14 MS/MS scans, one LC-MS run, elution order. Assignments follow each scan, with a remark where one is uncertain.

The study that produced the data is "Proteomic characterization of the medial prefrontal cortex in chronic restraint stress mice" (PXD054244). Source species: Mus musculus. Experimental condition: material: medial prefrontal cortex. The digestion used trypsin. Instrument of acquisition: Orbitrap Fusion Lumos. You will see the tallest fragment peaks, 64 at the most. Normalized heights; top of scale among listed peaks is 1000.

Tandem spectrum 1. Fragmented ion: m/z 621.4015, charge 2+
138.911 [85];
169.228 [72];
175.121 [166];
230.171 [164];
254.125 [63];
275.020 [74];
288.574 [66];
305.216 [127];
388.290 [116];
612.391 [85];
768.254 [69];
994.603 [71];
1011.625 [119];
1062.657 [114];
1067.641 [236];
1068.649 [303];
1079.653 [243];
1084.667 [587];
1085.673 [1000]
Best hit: unidentified

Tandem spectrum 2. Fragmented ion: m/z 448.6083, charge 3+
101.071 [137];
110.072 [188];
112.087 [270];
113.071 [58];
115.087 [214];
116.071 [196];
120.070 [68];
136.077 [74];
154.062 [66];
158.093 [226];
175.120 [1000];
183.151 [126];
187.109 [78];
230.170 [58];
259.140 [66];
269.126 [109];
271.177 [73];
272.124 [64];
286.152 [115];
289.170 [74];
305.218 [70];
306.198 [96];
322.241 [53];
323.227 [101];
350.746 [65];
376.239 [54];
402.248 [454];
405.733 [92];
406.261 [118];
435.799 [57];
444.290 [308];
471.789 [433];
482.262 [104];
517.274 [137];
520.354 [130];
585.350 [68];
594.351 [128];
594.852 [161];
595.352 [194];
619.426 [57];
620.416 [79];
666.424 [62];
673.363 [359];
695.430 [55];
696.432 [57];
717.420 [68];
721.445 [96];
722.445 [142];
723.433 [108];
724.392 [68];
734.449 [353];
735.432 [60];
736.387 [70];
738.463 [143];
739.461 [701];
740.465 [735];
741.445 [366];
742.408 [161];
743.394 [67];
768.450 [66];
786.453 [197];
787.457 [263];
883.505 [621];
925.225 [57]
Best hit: [+304.2071]-RPLGVDVQR - high, 85%
Molecular formula: C52[13C]7H103N17[15N]2O16; Calculated monoisotopic mass: 1342.8006 Da; Error: +1.9 ppm; Matched intensity: 40%; Organism: Mus musculus
Fragment annotation: 101.07 Q immonium, 112.09 R-NH3 immonium, 158.09 y1-NH3, 175.12 y1, 259.14 y4++, 271.18 b2-NH3++, 272.12 int(GVD), 286.15 y2-NH3, 402.25 y3, 471.79 b6++, 482.26 int(PLGVD), 517.27 y4, 585.35 b8++, 673.36 y6, 768.45 y7-H2O, 786.45 y7, 883.51 y8

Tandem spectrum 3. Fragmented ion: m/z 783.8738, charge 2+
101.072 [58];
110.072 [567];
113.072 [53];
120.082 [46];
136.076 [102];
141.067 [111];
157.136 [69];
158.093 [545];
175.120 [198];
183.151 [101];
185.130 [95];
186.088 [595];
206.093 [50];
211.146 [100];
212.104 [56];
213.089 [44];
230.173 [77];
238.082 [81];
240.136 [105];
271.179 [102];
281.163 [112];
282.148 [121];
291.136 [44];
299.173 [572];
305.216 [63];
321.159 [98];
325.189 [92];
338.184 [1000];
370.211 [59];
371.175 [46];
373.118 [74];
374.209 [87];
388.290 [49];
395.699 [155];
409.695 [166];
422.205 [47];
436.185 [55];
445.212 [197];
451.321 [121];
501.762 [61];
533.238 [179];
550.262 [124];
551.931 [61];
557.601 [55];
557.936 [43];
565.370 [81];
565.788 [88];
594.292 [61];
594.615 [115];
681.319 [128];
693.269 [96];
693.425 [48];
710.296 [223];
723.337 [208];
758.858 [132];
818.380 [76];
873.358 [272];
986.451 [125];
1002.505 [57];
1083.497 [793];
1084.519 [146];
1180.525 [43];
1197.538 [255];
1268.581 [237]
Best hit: unknown

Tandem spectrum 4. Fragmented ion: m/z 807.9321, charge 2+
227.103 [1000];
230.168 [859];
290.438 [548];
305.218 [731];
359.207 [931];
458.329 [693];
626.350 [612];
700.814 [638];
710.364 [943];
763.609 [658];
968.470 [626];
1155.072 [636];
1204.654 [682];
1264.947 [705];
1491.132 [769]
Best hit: not identified

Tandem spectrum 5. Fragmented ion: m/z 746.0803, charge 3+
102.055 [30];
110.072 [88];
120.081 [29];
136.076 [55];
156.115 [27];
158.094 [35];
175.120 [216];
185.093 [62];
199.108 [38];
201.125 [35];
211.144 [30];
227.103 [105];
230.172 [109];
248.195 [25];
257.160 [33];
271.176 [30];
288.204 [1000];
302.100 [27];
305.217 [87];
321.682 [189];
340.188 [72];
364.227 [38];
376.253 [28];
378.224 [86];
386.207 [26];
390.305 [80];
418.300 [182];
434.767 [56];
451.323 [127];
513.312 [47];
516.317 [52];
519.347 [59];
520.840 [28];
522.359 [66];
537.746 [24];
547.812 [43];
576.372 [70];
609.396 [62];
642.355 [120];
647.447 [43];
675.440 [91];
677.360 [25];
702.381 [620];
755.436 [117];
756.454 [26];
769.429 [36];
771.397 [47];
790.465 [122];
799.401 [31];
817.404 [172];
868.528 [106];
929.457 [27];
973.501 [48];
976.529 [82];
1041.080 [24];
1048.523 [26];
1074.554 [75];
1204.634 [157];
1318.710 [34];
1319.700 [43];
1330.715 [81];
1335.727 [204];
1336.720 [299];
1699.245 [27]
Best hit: [+304.2071]-AHEILPELVC[+57.0215]C[+57.0215]SAK[+304.2071] via the M+1 peak - high, 90%
Molecular formula: C85[13C]14H165N21[15N]4O28S2; Calculated monoisotopic mass: 2234.2048 Da; Matched intensity: 23%
Fragment annotation: 102.06 E immonium, 110.07 H immonium, 257.16 b2++, 305.22 intact tag, 321.68 b3++, 340.19 int(LPE), 376.25 b1, 378.22 b4++, 434.77 b5++, 451.32 y1, 513.31 b2, 522.36 y2, 547.81 b7++, 609.40 y3, 642.36 b3, 755.44 b4, 769.43 y4, 868.53 b5, 929.46 y5

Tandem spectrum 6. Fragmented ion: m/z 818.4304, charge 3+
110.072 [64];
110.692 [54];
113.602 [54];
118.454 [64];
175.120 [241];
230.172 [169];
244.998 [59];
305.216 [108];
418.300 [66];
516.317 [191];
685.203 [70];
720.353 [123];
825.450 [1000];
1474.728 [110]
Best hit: [+304.2071]-DGENVMMK[+304.2071]DPPDLLDR - high, 90%
Molecular formula: C92[13C]14H175N23[15N]4O34S2; Calculated monoisotopic mass: 2452.2587 Da; Error: +4.3 ppm; Matched intensity: 70%; Organism: Mus musculus
Fragment annotation: 175.12 y1, 305.22 intact tag, 516.32 y4, 720.35 b4, 825.45 y7

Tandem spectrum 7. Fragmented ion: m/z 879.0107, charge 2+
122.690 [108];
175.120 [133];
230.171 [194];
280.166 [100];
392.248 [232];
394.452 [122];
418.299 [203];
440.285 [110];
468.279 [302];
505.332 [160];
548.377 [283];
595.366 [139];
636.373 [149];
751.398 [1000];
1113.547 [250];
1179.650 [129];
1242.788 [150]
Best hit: unassigned

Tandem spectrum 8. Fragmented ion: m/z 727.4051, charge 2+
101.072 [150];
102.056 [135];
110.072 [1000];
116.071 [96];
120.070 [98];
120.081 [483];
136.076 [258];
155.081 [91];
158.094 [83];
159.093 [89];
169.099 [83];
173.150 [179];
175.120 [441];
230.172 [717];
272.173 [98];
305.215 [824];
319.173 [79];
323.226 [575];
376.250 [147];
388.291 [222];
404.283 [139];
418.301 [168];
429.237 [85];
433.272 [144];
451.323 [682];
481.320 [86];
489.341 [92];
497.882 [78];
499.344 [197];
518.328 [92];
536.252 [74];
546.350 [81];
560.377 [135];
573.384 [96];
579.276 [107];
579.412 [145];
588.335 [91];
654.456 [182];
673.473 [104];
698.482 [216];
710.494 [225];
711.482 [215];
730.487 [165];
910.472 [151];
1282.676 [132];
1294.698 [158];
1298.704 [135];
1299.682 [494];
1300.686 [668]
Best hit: none found

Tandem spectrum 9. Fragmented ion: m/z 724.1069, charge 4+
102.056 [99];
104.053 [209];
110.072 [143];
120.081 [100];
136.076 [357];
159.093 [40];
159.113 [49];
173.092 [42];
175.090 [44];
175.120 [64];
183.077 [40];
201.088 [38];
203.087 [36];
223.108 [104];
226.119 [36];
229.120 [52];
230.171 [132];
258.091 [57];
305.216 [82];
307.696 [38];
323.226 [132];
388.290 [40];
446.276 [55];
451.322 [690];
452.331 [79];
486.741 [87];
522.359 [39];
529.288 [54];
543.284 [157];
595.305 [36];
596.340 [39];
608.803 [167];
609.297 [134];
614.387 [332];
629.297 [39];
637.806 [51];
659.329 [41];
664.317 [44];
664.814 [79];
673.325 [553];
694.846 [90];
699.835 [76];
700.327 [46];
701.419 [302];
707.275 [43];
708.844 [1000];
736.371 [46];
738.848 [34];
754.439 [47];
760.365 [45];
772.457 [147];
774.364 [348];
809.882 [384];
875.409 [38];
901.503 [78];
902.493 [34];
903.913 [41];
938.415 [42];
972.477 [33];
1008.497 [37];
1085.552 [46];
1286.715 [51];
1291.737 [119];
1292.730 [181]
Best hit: unidentified

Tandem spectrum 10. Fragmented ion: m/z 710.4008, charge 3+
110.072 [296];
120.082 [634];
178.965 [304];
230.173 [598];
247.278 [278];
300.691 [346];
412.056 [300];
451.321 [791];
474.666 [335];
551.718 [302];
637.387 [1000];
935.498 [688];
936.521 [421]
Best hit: none found

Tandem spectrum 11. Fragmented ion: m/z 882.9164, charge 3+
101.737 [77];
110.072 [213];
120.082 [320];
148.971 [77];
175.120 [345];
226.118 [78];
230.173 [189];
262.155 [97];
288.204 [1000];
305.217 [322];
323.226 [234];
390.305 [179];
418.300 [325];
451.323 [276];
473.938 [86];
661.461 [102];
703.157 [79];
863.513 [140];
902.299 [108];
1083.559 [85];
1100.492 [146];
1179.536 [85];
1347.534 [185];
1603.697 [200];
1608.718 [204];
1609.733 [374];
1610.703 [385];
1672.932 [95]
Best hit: none found

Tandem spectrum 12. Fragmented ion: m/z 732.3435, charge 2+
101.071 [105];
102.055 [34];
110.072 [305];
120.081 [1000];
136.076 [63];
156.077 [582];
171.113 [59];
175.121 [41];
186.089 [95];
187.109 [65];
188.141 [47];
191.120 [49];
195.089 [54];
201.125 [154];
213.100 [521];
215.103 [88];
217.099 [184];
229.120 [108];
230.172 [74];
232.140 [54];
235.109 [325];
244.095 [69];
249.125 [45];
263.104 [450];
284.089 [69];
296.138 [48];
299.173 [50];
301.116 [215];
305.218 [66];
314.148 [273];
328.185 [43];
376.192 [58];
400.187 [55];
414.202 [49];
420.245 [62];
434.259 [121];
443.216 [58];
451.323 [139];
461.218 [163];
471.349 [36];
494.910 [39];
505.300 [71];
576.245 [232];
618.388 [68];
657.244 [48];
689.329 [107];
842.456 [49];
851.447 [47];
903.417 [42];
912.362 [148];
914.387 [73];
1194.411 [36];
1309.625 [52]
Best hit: unassigned

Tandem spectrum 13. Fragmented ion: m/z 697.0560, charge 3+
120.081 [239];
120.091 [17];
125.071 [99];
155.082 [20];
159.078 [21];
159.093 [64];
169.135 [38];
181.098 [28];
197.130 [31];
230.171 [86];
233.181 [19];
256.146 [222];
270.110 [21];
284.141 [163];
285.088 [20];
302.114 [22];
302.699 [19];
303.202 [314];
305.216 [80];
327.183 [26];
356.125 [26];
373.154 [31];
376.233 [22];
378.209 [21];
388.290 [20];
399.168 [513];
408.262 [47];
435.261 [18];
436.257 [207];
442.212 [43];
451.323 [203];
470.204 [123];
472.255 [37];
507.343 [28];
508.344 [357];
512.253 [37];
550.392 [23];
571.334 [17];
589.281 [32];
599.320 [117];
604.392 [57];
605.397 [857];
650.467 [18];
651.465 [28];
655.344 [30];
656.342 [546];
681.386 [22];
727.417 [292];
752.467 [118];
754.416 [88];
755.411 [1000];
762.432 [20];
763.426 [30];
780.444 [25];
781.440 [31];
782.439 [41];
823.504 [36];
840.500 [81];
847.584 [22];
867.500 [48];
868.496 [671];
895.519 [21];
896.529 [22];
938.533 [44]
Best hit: none found
Several fragments fit a peptide of similar m/z: [+304.2071]-MYGVLPWNAFPGK[+304.2071], charge 3, m/z 696.73; its peaks: 451.32 y1, 508.34 y2, 599.32 b2, 605.40 y3, 656.34 b3, 752.47 y4, 755.41 b4, 823.50 y5, 868.50 b5

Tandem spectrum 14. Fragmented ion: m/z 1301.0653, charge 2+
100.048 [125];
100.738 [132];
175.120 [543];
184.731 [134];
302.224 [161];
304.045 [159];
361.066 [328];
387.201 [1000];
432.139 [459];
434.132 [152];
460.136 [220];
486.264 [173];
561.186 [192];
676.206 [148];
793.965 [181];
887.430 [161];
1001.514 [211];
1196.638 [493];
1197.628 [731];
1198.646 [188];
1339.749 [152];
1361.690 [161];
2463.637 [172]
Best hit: unassigned